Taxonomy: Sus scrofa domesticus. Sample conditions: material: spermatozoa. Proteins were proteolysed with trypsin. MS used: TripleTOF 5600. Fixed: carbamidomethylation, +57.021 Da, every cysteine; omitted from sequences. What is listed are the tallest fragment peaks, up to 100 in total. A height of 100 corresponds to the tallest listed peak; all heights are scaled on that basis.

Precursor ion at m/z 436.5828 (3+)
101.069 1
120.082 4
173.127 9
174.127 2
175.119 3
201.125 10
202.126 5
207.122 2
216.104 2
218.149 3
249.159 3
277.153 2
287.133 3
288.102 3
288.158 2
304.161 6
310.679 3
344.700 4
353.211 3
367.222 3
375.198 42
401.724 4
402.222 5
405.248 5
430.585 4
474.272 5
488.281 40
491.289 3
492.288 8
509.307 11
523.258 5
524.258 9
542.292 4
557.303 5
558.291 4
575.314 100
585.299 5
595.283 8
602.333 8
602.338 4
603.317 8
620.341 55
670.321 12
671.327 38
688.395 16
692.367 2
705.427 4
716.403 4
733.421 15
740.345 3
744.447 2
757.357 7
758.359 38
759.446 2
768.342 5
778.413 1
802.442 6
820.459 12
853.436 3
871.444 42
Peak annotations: 175.119 y1 +R, 304.161 y2 +E, 375.198 y3 +A, 488.281 y4 +L, 575.314 y5 +S, 288.158 y5++, 688.395 y6 +I, 344.700 y6++, 405.248 b3 +KLY, 492.288 b4 +S, 620.341 b5 +Q, 310.679 b5++, 733.421 b6 +I, 367.222 b6++, 820.459 b7 +S, 287.133 y2-NH3, 557.303 y5-H2O, 558.291 y5-NH3, 474.272 b4-H2O, 602.333 b5-H2O, 603.317 b5-NH3, 716.403 b6-NH3, 802.442 b7-H2O, 401.724 b7-H2O++, 402.222 b7-NH3++, 705.427 a6, 430.585 p-H2O+++, 249.159 int LY-CO, 277.153 int LY
Peptide: KLYSQISLAER
Assignment confidence: very strong
Not ruled out: nothing close
Share of listed intensity explained: 60%; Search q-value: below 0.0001